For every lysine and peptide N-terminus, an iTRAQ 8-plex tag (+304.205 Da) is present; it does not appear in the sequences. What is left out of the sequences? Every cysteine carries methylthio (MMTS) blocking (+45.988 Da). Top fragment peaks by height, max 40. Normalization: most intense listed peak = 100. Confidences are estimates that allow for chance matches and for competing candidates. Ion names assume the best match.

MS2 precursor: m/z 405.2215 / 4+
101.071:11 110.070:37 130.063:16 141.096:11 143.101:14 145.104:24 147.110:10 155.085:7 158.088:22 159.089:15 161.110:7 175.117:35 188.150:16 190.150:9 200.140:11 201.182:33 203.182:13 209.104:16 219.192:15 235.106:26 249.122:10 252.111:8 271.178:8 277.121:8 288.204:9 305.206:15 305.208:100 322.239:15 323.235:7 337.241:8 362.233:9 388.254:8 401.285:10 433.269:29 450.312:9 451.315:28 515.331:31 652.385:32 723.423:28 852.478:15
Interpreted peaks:
- y1 +R, 175.117
- y2 +L, 288.204
- y3 +I, 401.285
- y4 +N, 515.331
- y5 +H, 652.385
- y6 +A, 723.423
- y7 +E, 852.478
- b1 +Q, 433.269
- y2-NH3, 271.178
- imm Q, 101.071
- imm H, 110.070
Putative peptide: QADFEAHNILR
Certainty: high, 99%
Elemental formula: C64[13C]7H112N21[15N]O21 | Calculated monoisotopic mass: 1616.8578 Da | Mass error: -0.5 ppm | Protein match: GMP synthase [glutamine-hydrolyzing] (GMPS, P49915) | Location: 590-600 | Stretches of unproven order: A2-F4

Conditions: Organism: Homo sapiens. Recorded for this sample: strain: Calu-3; material: cells. Protease for the digest: trypsin. MS/MS acquired on TripleTOF 5600.